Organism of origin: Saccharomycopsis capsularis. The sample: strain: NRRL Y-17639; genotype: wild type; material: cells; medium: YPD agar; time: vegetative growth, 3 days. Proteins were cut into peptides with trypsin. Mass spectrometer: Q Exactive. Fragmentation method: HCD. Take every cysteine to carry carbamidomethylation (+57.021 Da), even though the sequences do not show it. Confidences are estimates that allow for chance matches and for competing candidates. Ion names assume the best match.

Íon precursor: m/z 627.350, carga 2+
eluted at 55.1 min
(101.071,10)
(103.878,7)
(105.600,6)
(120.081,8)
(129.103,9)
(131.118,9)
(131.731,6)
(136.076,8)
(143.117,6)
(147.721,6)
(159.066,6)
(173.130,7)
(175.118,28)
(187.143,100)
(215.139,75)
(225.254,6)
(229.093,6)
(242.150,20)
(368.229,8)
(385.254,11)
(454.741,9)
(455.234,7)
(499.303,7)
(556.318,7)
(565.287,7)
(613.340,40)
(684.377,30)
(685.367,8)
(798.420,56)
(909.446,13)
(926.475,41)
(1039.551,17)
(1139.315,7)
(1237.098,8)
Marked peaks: 175.118 y1 +R | 385.254 y3 +PI | 499.303 y4 +N | 556.318 y5 +G | 613.340 y6 +G | 684.377 y7 +A | 798.420 y8 +N | 926.475 y9 +Q | 215.139 b2 +TL | 368.229 y3-NH3 | 909.446 y9-NH3 | 455.234 y9-NH3++ | 187.143 a2 | 229.093 int(GGN) | 242.150 int(IQ) | 101.071 Imm-Q
Matches:
  TLIQNAGGNPIR (0.99)
PTMs: none | Matched intensity: 76% | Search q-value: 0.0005 | Neutral mass: 1252.685 Da